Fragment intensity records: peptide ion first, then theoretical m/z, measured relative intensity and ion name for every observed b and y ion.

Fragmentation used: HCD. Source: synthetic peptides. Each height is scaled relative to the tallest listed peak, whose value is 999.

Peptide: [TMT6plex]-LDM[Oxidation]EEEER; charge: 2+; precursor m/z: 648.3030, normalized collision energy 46
175.119 (999) y1
304.162 (789) y2
343.254 (240) b1
433.204 (230) y3
458.281 (749) b2
562.247 (230) y4
605.317 (40) b3
691.289 (150) y5
734.359 (30) b4
863.402 (10) b5

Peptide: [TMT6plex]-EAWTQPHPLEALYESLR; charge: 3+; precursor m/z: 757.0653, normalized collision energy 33
175.119 (150) y1
288.203 (20) y2
359.213 (80) b1
375.235 (80) y3
430.250 (120) b2
504.278 (30) y4
540.277 (150) b7²⁺
595.824 (40) y10²⁺
616.329 (220) b3
645.346 (30) b9²⁺
664.354 (20) y11²⁺
667.341 (80) y5
709.867 (60) b10²⁺
712.880 (20) y12²⁺
717.377 (270) b4
745.385 (80) b11²⁺
780.425 (70) y6
801.927 (40) b12²⁺
827.433 (100) y14²⁺
845.435 (689) b5
851.462 (200) y7
942.488 (30) b6
980.505 (230) y8
1079.547 (90) b7
1093.589 (140) y9
1190.642 (999) y10
1327.700 (60) y11
1424.753 (80) y12

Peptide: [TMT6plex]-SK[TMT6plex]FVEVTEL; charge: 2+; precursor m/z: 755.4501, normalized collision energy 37
132.102 (10) y1
317.202 (20) b1
362.192 (20) y3
460.802 (190) b4²⁺
525.323 (999) b5²⁺
574.858 (450) b6²⁺
625.381 (360) b7²⁺
674.460 (30) b2
689.903 (280) b8²⁺
821.529 (40) b3
920.597 (40) b4
1049.640 (110) b5
1148.708 (40) b6
1249.756 (20) b7

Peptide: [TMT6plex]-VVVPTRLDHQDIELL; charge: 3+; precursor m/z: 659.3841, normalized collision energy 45
132.102 (60) y1
245.186 (60) y2
329.239 (250) b1
428.307 (360) b2
441.292 (70) b6²⁺
497.834 (20) b7²⁺
527.375 (250) b3
555.348 (999) b8²⁺
623.877 (330) b9²⁺
687.906 (30) b10²⁺
725.476 (10) b5
745.420 (290) b11²⁺
801.962 (10) b12²⁺
1109.688 (20) b8

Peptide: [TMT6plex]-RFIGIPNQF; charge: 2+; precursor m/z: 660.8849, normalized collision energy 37
166.086 (120) y1
294.145 (120) y2
352.226 (240) b4²⁺
386.271 (170) b1
408.188 (50) y3
408.768 (320) b5²⁺
457.295 (270) b6²⁺
505.241 (250) y4
514.316 (559) b7²⁺
533.340 (80) b2
578.345 (270) b8²⁺
618.325 (10) y5
646.424 (90) b3
703.445 (849) b4
816.529 (999) b5
913.582 (30) b6
1027.625 (470) b7
1155.684 (20) b8

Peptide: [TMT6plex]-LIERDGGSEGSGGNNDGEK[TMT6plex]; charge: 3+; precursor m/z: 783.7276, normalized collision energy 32
343.254 (410) b1
371.245 (50) b4²⁺
376.276 (859) y1
428.758 (190) b5²⁺
456.338 (230) b2
457.269 (40) b6²⁺
505.318 (170) y2
562.340 (999) y3
585.381 (210) b3
593.817 (110) b9²⁺
622.328 (80) b10²⁺
665.844 (50) b11²⁺
677.367 (260) y4
694.354 (70) b12²⁺
722.865 (80) b13²⁺
779.887 (130) b14²⁺
791.410 (120) y5
836.908 (110) b15²⁺
856.509 (120) b5
894.422 (270) b16²⁺
905.453 (90) y6
962.474 (80) y7
1003.964 (60) y18²⁺
1019.496 (100) y8
1163.549 (120) y10
1186.627 (70) b9
1243.648 (70) b10
1444.723 (50) b13
1493.667 (60) y14
1787.836 (50) b16

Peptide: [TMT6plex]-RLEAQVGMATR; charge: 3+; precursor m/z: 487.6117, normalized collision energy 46
175.119 (999) y1
193.639 (300) b1²⁺
250.181 (30) b2²⁺
268.136 (30) y5²⁺
276.167 (90) y2
314.703 (420) b3²⁺
347.204 (220) y3
350.221 (90) b4²⁺
386.271 (100) b1
414.250 (589) b5²⁺
463.785 (100) b6²⁺
478.244 (130) y4
492.295 (460) b7²⁺
499.355 (30) b2
535.266 (689) y5
557.816 (30) b8²⁺
628.398 (160) b3
634.334 (280) y6
699.435 (220) b4
762.393 (60) y7
827.494 (210) b5
833.430 (80) y8
962.472 (40) y9
983.584 (150) b7
1075.556 (20) y10
1114.624 (20) b8

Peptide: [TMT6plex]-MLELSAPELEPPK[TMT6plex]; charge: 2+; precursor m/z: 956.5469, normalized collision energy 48
361.211 (999) b1
376.276 (859) y1
473.328 (699) y2
474.295 (509) b2
570.381 (400) y3
603.337 (999) b3
699.424 (10) y4
716.421 (330) b4
803.453 (280) b5
874.491 (100) b6
971.543 (10) b7
1100.586 (20) b8

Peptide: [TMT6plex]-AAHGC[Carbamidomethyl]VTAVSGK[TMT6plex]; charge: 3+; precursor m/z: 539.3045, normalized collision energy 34
255.155 (75) b3²⁺
283.666 (86) b4²⁺
310.202 (11) y4²⁺
363.681 (817) b5²⁺
372.244 (54) b2
376.276 (64) y1
413.216 (333) b6²⁺
433.297 (354) y2
463.739 (269) b7²⁺
499.258 (387) b8²⁺
509.303 (118) b3
520.329 (999) y3
548.792 (54) b9²⁺
566.325 (86) b4
592.308 (21) b10²⁺
619.398 (451) y4
690.435 (269) y5
726.355 (75) b5
791.482 (258) y6
825.424 (32) b6
890.551 (32) y7
926.472 (11) b7
997.509 (21) b8

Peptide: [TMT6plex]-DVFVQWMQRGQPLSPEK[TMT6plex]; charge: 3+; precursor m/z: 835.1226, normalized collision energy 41
301.689 (60) y3²⁺
345.197 (999) b1
376.276 (589) y1
444.266 (559) b2
505.318 (100) y2
591.334 (669) b3
602.371 (699) y3
620.864 (20) y9²⁺
684.893 (30) y10²⁺
689.403 (430) y4
690.402 (500) b4
710.374 (40) b9²⁺
738.885 (30) b10²⁺
750.414 (40) y11²⁺
802.487 (50) y5
802.914 (110) b11²⁺
818.461 (529) b5
843.453 (40) y12²⁺
851.440 (30) b12²⁺
899.540 (300) y6
907.483 (40) y13²⁺
907.982 (70) b13²⁺
957.017 (30) y14²⁺
1004.540 (120) b6
1030.551 (40) y15²⁺
1080.085 (40) y16²⁺
1084.620 (50) y8
1135.581 (40) b7
1263.639 (20) b8

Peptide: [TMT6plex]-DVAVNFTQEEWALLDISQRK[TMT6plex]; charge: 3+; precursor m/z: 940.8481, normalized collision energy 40
345.197 (719) b1
374.237 (40) y4²⁺
376.276 (480) y1
430.779 (400) y5²⁺
444.266 (480) b2
488.293 (50) y6²⁺
515.303 (999) b3
532.377 (40) y2
544.835 (20) y7²⁺
601.377 (50) y8²⁺
614.371 (649) b4
636.896 (40) y9²⁺
660.435 (20) y3
728.414 (829) b5
729.935 (90) y10²⁺
747.467 (110) y4
794.456 (40) y11²⁺
858.978 (20) y12²⁺
860.552 (480) y5
875.482 (340) b6
973.531 (20) y14²⁺
975.578 (230) y6
976.530 (250) b7
1088.662 (230) y7
1104.087 (30) y16²⁺
1104.589 (100) b8
1201.747 (220) y8
1233.631 (90) b9
1272.784 (240) y9
1362.674 (140) b10
1458.863 (120) y10
1587.906 (50) y11
1716.948 (40) y12

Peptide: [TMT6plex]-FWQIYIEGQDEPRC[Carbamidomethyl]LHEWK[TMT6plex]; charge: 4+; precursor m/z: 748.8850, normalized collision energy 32
376.276 (330) y1
377.239 (60) b1
414.732 (70) y4²⁺
452.247 (100) y8³⁺
495.261 (80) y9³⁺
562.355 (370) y2
576.289 (50) y11³⁺
595.296 (210) y12³⁺
638.311 (220) y13³⁺
676.005 (140) y14³⁺
677.866 (350) y8²⁺
691.377 (999) b3
730.360 (120) y15³⁺
742.388 (360) y9²⁺
768.054 (160) y16³⁺
799.901 (320) y10²⁺
804.461 (989) b4
811.062 (170) b17³⁺
828.457 (40) y4
863.930 (190) y11²⁺
892.441 (829) y12²⁺
956.962 (959) y13²⁺
967.524 (569) b5
1013.504 (380) y14²⁺
1080.608 (120) b6
1083.038 (90) b15²⁺
1095.036 (270) y15²⁺
1151.568 (70) b16²⁺
1209.651 (60) b7

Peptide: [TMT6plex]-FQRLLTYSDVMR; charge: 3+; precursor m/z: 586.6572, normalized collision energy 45
175.119 (999) y1
203.118 (50) y3²⁺
306.159 (60) y2
331.203 (90) b3²⁺
377.239 (190) b1
387.745 (30) b4²⁺
405.228 (340) y3
444.287 (30) b5²⁺
494.811 (40) b6²⁺
505.297 (100) b2
520.255 (40) y4
576.342 (40) b7²⁺
607.287 (100) y5
619.858 (30) b8²⁺
677.372 (300) b9²⁺
770.350 (80) y6
871.398 (80) y7
984.482 (70) y8

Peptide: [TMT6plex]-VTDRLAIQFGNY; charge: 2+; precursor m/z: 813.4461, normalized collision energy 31
182.081 (60) y1
296.124 (130) y2
329.239 (240) b1
353.146 (60) y3
430.286 (50) b2
443.271 (120) b6²⁺
499.813 (150) b7²⁺
500.214 (110) y4
545.313 (519) b3
563.843 (659) b8²⁺
628.273 (70) y5
637.377 (370) b9²⁺
665.888 (450) b10²⁺
701.414 (100) b4
722.909 (999) b11²⁺
741.357 (20) y6
885.536 (100) b6
998.620 (180) b7
1081.579 (290) y9
1126.678 (190) b8
1196.606 (40) y10
1273.747 (60) b9
1297.654 (230) y11
1330.768 (90) b10
1444.811 (20) b11